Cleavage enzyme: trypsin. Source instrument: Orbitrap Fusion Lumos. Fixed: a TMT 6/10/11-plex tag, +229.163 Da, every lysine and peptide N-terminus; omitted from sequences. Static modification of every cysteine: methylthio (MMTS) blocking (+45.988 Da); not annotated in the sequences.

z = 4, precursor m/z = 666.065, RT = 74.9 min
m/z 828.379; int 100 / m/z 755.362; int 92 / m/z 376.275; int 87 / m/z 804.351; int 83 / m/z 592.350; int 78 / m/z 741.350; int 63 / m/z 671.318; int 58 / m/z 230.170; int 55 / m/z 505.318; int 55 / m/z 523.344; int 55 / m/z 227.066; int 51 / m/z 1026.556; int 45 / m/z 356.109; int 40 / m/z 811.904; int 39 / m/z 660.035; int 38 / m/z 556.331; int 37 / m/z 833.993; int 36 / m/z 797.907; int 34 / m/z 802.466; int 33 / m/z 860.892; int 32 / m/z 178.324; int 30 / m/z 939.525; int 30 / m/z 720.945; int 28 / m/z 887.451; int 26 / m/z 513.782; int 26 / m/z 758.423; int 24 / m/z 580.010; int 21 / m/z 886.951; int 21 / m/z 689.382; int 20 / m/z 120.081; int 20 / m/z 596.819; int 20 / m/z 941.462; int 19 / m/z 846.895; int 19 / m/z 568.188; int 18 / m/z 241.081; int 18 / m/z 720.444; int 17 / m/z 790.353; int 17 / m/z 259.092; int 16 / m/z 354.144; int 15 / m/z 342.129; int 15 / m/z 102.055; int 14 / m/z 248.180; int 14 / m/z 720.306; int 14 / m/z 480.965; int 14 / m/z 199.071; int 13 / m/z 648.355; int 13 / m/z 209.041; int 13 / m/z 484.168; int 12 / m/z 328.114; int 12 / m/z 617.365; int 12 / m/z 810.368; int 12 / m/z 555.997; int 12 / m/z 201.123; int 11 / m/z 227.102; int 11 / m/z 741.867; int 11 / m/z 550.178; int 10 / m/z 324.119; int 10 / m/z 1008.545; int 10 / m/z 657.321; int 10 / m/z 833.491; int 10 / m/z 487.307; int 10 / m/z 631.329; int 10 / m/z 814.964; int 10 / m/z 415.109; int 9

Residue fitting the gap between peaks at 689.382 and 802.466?
The gap equals 113.084 and corresponds to leucine or isoleucine (L/I), which has a residue mass of 113.084.

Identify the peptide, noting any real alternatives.
GSPAFLHSPS[Phospho]CPAIISCSEK (confidence 0.95)

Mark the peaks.
828.379 is y(5), 755.362 is b(13)-H3PO4 2+, 376.275 is y(1), 804.351 is b(13) 2+, 592.350 is y(3), 741.350 is y(4), 671.318 is b(11)-H3PO4 2+, 230.170 is cleaved tag, 505.318 is y(2), 1026.556 is b(8), 811.904 is b(14)-H3PO4 2+, 802.466 is b(6), 860.892 is b(14) 2+, 939.525 is b(7), 513.782 is b(8) 2+, 689.382 is b(5), 120.081 is immonium F, 596.819 is b(10)-H3PO4 2+, 941.462 is y(6), 102.055 is immonium E, 720.306 is b(11) 2+, 810.368 is y(5)-H2O, 201.123 is int IS, 1008.545 is b(8)-H2O, 487.307 is y(2)-H2O

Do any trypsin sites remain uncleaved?
Missed sites: 0.

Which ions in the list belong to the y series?
y1, y2, y3, y4, y5 and y6.